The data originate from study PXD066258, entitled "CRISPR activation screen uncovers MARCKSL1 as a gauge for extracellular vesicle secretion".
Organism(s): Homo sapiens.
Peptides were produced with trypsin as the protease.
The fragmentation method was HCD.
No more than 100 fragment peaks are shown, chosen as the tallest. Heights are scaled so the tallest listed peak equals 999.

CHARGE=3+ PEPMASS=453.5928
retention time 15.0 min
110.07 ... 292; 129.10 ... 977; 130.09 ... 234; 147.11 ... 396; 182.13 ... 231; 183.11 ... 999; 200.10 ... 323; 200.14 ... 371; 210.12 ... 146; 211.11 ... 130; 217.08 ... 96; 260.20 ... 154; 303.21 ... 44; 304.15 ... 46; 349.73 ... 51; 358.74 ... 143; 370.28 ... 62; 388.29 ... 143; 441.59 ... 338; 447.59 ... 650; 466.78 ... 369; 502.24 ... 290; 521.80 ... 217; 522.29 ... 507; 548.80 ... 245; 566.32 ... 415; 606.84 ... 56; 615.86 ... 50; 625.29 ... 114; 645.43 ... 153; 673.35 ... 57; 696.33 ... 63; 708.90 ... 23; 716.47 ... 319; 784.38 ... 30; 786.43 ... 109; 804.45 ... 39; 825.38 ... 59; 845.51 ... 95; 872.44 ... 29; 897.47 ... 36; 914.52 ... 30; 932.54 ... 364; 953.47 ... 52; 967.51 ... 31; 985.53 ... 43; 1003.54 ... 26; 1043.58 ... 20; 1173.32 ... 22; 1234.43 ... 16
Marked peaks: 129.10 -> y1-H2O; 130.09 -> y1-NH3; 147.11 -> y1; 200.10 -> internal-AQ; 200.14 -> a2; 210.12 -> b2-H2O; 211.11 -> b2-NH3; 217.08 -> internal-SE; 260.20 -> y2; 349.73 -> y6-H2O 2+; 358.74 -> y6 2+; 370.28 -> y3-H2O; 388.29 -> y3; 447.59 -> precursor-H2O 3+; 466.78 -> y8 2+; 521.80 -> y9-H2O 2+; 522.29 -> y9-NH3 2+; 566.32 -> y10 2+; 606.84 -> b11 2+; 615.86 -> y11 2+; 625.29 -> b6-H2O; 645.43 -> y5; 696.33 -> b7-H2O; 716.47 -> y6; 825.38 -> b8-H2O; 845.51 -> y7; 914.52 -> y8-H2O; 932.54 -> y8; 953.47 -> b9-H2O; 1043.58 -> y9-NH3
Candidates:
* QVAQSEAEKKLK, firm
Modified residues: none | Formula: C58H103N17O20 | Calculated mass: 1357.7565 Da | Precursor error: +0.0 ppm | Matched intensity: 70% | Backbone bonds with an ion: 9 of 11 | Protein match: Zinc finger CCCH domain-containing protein 15 (ZC3H15, Q8WU90) | Protein positions: 59-70 | Species: Homo sapiens